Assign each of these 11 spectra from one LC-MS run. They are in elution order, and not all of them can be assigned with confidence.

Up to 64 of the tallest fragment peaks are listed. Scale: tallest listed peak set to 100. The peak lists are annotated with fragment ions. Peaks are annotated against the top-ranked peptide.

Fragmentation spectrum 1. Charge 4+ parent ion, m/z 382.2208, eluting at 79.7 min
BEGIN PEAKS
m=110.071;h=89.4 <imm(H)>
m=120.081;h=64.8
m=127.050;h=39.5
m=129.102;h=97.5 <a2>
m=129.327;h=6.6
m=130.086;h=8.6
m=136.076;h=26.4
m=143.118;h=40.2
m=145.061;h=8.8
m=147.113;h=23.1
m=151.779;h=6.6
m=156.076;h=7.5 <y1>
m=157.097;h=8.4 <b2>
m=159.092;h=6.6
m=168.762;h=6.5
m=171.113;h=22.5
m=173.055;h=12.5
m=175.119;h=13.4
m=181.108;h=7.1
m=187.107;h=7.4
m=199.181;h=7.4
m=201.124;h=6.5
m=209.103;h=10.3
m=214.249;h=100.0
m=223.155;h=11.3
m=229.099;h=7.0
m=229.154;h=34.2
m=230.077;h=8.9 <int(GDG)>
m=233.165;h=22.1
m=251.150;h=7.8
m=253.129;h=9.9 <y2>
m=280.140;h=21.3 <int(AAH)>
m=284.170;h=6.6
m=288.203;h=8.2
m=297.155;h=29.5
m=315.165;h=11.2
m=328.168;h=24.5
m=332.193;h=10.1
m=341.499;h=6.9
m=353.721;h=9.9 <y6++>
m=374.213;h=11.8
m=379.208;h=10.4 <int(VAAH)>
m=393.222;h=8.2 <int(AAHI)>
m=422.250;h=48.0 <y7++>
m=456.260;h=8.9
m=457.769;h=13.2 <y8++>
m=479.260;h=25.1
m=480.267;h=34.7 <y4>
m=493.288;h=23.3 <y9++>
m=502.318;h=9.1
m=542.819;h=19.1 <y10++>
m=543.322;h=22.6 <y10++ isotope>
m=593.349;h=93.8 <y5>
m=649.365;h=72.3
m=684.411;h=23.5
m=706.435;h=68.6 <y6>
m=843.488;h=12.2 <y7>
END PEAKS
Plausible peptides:
  VGDGLVAAHIIARPH	near certain, 99%
PTMs: none | Elemental formula: C68H112N22O18 | Calculated monoisotopic mass: 1524.8525 Da | Neutral mass: 1524.854 Da | Residues whose order the peaks leave open: V1-G2, D3-L5, A12-R13

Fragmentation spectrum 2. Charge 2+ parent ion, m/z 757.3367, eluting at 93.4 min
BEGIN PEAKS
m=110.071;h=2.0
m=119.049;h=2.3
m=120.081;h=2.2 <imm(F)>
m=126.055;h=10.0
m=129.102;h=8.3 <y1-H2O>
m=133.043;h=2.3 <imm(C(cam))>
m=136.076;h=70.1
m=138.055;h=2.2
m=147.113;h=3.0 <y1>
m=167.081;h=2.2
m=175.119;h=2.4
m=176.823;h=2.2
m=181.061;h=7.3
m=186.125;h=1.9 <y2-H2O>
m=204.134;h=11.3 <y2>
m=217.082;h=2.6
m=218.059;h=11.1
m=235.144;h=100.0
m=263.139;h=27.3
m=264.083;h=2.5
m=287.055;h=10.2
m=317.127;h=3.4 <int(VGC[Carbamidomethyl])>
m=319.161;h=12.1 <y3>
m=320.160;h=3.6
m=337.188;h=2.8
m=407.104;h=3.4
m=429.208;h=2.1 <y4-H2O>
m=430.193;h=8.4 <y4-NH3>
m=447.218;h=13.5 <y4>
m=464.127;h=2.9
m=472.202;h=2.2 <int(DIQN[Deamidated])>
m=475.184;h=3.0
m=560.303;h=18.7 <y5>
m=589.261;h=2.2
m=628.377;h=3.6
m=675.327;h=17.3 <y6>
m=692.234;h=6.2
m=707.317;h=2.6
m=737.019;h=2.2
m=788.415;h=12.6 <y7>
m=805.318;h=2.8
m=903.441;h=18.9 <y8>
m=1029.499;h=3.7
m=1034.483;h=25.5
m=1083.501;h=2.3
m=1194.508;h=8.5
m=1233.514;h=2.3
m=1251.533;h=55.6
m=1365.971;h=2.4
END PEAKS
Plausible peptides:
  FVGC[Carbamidomethyl]M[Oxidation]DLDIQN[Deamidated]GK	near certain, 99%
PTMs: carbamidomethylation on C4, oxidation on M5 and deamidation on N11 | Elemental formula: C63H100N16O23S2 | Calculated monoisotopic mass: 1512.6589 Da | Neutral mass: 1512.659 Da | Residues whose order the peaks leave open: F1-M5

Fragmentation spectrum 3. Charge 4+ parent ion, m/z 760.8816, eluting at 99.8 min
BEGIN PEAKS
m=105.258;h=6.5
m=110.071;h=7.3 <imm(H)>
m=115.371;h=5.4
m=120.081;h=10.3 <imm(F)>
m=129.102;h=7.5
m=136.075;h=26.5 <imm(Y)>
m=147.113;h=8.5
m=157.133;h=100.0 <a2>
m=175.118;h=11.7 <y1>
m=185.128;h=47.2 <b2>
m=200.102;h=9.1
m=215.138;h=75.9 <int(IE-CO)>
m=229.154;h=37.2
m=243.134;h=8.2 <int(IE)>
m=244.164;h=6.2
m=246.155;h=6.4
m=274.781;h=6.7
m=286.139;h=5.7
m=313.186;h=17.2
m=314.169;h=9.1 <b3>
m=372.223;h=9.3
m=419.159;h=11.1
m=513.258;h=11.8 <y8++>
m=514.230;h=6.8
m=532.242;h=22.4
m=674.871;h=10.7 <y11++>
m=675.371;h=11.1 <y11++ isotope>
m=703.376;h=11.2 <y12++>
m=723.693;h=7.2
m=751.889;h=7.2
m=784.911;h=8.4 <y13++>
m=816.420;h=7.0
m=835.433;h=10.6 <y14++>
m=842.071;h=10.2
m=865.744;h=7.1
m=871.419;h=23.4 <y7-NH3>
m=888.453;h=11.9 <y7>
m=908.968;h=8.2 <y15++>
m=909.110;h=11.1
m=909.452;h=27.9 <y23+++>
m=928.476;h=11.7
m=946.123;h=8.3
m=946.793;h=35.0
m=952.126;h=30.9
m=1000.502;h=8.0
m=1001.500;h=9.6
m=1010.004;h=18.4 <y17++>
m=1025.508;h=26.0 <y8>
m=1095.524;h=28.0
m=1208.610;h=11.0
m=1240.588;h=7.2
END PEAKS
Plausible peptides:
  AIEIAEEHKN[Deamidated]SFTYGPLIHNKDEINR isolated at M+1	very likely, 90%
PTMs: deamidation on N10 | Elemental formula: C134H207N37O44 | Calculated monoisotopic mass: 3038.5098 Da | Neutral mass: 3039.497 Da (M+1 peak) | Residues whose order the peaks leave open: A1-I2, I4-K9, N10-S11, P16-I18, N20-N25

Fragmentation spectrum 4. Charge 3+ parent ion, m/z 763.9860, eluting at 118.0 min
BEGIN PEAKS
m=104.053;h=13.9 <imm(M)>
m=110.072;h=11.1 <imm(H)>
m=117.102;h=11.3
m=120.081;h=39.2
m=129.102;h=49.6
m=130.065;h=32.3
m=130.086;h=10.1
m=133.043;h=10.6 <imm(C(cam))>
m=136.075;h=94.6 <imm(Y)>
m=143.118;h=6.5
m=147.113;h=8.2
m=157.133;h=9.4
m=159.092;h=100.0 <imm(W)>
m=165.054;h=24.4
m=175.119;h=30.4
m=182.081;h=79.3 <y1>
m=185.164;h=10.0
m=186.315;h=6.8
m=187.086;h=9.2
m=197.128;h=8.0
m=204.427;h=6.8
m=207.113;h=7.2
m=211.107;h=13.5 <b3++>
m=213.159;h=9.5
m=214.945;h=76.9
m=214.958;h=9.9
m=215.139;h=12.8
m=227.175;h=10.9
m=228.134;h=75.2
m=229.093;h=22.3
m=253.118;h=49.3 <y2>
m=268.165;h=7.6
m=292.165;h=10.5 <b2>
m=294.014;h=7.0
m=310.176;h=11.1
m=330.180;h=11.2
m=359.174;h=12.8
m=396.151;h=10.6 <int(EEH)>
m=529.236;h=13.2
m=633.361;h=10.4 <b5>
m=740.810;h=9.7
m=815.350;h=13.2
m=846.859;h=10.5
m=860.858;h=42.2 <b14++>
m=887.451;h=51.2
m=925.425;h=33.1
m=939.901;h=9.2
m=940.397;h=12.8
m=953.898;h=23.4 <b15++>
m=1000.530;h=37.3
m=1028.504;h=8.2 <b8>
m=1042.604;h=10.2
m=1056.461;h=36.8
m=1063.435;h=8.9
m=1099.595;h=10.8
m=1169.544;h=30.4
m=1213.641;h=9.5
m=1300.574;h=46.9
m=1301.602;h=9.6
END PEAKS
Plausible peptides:
  YKELVEEHPMC[Carbamidomethyl]SGC[Carbamidomethyl]WMAY	very likely, 90%
PTMs: carbamidomethylation on C11 and carbamidomethylation on C14 | Elemental formula: C100H144N24O30S4 | Calculated monoisotopic mass: 2288.9363 Da | Neutral mass: 2288.936 Da | Residues whose order the peaks leave open: Y1-K2, L4-V5, E6-H8, P9-C14

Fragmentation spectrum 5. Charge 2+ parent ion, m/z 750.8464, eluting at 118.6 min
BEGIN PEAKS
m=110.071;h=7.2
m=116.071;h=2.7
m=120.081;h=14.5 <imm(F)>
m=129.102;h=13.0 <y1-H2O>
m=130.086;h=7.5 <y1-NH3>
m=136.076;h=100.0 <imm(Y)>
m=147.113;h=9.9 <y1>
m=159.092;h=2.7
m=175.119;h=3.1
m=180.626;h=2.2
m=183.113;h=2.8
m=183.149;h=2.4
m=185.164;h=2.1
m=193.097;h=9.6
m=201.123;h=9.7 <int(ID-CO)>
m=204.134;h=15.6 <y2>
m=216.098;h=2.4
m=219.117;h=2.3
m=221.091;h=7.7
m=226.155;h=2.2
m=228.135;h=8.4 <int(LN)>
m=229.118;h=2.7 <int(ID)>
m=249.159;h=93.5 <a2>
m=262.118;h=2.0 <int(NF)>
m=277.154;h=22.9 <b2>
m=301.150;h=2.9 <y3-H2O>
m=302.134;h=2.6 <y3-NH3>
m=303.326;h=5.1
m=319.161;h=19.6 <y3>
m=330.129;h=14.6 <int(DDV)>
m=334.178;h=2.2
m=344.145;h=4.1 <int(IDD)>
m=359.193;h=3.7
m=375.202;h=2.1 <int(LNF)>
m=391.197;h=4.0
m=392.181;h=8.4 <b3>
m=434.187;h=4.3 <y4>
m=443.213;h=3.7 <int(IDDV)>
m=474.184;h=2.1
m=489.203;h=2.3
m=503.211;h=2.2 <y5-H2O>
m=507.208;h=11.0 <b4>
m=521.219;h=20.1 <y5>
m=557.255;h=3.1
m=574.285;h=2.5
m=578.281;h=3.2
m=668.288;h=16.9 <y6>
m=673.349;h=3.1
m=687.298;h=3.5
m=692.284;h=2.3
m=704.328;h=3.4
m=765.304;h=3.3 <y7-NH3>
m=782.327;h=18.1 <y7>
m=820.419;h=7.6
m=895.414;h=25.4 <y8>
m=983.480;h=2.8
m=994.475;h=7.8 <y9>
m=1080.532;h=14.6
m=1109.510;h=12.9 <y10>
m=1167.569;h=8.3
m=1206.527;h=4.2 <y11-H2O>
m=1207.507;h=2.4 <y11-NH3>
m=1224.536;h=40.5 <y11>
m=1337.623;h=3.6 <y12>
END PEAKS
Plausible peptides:
  YIDDVLNFSDN[Deamidated]GK	near certain, 99%
PTMs: deamidation on N11 | Elemental formula: C66H97N15O25 | Calculated monoisotopic mass: 1499.6780 Da | Neutral mass: 1499.678 Da | Residues whose order the peaks leave open: none

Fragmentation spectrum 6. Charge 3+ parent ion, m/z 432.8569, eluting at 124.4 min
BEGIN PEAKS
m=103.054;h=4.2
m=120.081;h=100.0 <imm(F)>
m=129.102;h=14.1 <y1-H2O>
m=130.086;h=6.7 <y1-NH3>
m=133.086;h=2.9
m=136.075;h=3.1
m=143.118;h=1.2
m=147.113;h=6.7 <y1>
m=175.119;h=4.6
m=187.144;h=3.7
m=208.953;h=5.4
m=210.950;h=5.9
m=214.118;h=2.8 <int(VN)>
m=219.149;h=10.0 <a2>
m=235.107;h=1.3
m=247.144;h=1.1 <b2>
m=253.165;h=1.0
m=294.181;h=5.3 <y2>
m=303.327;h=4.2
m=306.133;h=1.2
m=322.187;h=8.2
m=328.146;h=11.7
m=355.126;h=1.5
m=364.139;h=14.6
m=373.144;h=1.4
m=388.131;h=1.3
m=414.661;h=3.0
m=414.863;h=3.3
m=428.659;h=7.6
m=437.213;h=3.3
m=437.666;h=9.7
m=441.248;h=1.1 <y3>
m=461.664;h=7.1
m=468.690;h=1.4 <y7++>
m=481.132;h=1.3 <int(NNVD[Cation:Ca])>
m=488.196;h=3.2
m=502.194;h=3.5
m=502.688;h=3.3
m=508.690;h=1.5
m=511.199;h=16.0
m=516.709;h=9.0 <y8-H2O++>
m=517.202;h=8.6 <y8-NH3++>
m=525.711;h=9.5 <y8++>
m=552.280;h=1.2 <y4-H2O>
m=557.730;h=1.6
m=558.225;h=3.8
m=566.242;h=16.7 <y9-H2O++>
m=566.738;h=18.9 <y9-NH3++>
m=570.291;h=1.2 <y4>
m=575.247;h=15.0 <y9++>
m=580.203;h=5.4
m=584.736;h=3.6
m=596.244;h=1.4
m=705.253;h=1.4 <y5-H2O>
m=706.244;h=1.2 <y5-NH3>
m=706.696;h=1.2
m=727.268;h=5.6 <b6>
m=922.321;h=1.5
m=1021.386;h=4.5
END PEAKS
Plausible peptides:
  FVNNVDEFFK with a calcium ion in place of two protons (+37.947 Da) (unlocalised)	very likely, 90%
Neutral mass: 1295.549 Da

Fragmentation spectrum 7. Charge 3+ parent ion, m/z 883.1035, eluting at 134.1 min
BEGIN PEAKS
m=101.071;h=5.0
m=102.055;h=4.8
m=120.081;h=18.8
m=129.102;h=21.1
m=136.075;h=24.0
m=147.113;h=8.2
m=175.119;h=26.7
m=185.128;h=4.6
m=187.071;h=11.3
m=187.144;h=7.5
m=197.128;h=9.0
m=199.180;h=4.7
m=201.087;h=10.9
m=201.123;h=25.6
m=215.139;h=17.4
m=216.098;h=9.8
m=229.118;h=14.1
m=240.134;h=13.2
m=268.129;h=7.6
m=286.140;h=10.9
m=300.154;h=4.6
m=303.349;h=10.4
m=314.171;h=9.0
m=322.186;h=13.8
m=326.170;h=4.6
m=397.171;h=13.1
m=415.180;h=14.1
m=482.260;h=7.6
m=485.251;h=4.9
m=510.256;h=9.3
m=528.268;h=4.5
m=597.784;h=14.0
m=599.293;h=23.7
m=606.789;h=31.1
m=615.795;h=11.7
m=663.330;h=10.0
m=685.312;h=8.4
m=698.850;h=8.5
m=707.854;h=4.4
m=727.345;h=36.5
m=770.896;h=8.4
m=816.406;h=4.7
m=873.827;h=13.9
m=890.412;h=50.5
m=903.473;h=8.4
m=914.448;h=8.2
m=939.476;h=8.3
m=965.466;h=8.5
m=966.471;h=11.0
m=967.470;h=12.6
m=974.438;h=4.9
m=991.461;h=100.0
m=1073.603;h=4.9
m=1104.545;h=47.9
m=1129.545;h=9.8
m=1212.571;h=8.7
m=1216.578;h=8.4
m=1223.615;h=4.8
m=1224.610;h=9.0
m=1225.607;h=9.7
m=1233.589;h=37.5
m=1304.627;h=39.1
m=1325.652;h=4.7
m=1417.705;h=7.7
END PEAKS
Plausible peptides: none found
Neutral mass: 2646.289 Da

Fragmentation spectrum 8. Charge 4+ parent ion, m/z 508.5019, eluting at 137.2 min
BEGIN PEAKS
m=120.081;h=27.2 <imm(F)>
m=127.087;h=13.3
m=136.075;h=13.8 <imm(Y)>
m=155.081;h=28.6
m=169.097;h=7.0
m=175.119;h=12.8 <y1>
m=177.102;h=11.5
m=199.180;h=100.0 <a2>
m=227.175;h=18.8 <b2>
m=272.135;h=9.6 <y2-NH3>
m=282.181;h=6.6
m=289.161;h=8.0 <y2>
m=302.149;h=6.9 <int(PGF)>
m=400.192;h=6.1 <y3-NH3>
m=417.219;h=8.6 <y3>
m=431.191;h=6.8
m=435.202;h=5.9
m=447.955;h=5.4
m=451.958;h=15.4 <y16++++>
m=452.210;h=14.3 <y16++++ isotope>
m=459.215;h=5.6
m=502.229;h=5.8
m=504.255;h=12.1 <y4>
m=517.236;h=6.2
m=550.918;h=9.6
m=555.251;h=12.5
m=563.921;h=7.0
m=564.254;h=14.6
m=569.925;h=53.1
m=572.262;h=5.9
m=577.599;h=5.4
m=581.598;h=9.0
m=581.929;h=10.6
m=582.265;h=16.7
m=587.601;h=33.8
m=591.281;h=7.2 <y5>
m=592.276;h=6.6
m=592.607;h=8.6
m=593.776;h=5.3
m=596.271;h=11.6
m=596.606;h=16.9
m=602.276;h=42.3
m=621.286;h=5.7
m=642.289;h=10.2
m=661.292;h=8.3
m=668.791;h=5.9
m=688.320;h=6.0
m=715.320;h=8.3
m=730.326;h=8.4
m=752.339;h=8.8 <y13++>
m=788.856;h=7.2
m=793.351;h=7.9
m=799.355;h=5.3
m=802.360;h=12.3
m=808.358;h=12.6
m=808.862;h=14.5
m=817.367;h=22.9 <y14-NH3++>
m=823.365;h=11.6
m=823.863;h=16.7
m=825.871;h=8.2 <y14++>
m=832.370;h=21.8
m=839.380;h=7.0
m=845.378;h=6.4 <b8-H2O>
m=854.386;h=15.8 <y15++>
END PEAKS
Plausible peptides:
  LIPGFEAPSILTYSSQNR plus a calcium ion in place of two protons (+37.947 Da), site not determined	very likely, 90%
Neutral mass: 2029.978 Da

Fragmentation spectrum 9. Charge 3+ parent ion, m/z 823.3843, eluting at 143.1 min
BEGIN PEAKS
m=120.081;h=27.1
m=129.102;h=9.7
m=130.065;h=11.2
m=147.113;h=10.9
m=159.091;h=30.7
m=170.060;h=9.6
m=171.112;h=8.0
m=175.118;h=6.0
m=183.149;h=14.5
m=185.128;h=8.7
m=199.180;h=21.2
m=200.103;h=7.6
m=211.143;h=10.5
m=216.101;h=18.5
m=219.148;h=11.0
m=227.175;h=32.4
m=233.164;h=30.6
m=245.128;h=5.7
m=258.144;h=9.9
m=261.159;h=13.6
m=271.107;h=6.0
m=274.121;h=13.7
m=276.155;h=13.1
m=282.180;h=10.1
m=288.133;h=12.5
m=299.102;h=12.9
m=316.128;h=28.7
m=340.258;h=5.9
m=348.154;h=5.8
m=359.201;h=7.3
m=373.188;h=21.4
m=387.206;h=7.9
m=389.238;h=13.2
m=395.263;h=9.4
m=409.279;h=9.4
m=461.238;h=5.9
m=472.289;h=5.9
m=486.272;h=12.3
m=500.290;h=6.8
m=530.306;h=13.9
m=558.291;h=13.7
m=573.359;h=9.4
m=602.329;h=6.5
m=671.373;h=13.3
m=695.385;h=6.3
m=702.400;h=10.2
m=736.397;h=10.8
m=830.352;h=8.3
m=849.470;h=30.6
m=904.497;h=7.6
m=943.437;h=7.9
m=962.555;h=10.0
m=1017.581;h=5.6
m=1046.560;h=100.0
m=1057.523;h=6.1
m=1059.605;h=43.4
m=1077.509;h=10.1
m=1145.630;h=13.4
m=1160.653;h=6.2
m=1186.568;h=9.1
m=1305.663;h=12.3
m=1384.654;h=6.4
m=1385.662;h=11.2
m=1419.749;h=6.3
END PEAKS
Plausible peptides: none found
Neutral mass: 2467.131 Da

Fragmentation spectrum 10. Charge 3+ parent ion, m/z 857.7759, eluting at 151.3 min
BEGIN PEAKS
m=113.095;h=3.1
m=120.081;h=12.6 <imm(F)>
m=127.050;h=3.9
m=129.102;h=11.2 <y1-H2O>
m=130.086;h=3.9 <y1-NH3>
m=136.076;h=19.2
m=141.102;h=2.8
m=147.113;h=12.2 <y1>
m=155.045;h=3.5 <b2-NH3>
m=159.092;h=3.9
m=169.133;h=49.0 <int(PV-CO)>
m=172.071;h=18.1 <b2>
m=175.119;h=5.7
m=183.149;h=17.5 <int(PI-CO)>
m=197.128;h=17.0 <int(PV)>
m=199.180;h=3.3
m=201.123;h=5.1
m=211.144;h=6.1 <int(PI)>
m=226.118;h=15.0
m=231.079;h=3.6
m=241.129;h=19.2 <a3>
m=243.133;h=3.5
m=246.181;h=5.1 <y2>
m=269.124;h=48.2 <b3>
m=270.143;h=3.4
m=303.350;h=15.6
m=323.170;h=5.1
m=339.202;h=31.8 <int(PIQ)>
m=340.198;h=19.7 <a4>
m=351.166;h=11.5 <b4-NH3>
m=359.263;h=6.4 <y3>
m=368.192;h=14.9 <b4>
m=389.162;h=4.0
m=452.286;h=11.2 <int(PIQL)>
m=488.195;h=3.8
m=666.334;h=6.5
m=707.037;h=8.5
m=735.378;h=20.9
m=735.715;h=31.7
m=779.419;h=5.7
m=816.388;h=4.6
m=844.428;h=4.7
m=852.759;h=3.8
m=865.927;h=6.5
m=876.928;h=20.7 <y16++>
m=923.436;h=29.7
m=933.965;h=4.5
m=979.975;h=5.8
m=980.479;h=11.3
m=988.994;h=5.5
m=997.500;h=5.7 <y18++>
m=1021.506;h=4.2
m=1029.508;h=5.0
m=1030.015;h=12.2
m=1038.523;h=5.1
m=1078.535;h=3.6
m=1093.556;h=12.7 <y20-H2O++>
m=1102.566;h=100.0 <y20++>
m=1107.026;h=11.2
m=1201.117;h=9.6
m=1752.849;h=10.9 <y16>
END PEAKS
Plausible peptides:
  GNPVPIQLPIGAEENFQGVVDLVK with a calcium ion in place of two protons (+37.947 Da); the site is not settled	toss-up, 40%
  something else	toss-up, 60%
Neutral mass: 2570.306 Da

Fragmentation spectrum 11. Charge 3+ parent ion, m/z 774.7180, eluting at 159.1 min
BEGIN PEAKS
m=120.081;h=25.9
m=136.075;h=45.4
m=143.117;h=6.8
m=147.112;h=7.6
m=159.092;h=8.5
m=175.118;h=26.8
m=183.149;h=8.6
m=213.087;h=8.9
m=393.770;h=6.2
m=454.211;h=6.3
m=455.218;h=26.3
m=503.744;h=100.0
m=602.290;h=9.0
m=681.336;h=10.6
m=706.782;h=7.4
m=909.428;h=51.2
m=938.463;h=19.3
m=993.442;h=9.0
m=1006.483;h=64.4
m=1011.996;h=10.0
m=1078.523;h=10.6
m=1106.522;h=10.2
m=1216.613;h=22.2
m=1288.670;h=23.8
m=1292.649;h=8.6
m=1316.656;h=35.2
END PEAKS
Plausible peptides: unassigned
Neutral mass: 2321.132 Da

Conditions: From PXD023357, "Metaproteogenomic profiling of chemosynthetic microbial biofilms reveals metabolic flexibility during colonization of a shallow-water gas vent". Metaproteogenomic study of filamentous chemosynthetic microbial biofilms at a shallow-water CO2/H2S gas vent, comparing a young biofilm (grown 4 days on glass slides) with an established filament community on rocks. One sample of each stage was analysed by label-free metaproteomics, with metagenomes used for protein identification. Sample details: organism: microbial mat metagenome (Epsilon- and Gammaproteobacteria); material: filamentous microbial biofilm; setting: shallow-water marine gas vent, about 3 m depth; extract: total protein, Laemmli buffer and urea, in-gel trypsin digest; method: label-free nanoLC-MS/MS, C18, Q Exactive HF, data-dependent acquisition. Enzyme: trypsin.